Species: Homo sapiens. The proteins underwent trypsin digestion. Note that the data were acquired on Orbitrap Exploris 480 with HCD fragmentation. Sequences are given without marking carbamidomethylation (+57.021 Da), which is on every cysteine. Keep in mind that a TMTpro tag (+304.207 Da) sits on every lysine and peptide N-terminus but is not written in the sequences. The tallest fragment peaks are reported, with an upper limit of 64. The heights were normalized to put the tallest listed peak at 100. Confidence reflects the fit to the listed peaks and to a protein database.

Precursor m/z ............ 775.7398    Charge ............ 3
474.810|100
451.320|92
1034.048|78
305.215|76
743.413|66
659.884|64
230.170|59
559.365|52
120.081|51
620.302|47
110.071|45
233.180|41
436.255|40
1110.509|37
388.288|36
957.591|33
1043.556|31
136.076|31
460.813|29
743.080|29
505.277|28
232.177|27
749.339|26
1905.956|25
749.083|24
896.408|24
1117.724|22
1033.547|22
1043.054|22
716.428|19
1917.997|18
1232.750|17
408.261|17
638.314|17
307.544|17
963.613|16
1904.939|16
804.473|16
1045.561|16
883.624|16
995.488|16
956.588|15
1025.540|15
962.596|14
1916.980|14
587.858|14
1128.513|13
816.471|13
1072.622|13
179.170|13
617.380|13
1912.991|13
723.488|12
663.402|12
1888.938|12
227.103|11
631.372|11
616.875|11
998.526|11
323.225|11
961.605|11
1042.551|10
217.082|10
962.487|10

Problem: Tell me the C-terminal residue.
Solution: K = lysine.

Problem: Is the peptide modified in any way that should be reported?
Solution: Yes, it bears phosphorylation on S2.

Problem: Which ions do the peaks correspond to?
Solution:
- y1+, 451.32
- y2+, 883.62
- y4+, 1117.72
- y4++, 559.37
- y5+, 1232.75
- y5++, 616.88
- y8++, 804.47
- b1+, 436.26
- b2-H3PO4+, 505.28
- b3-H3PO4+, 620.30
- b4-H3PO4+, 749.34
- b5-H3PO4+, 896.41
- b6-H3PO4+, 995.49
- b7-H3PO4+, 1110.51
- a1+, 408.26
- precursor-H3PO4+++, 743.08
- immonium F, 120.08
- cleaved tag, 305.22
- y5++ M+1, 617.38
- precursor-H3PO4+++ M+1, 743.41

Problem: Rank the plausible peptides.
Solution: MS(ph)DEFVDSFKK
Estimated probability: 0.99
Also possible: -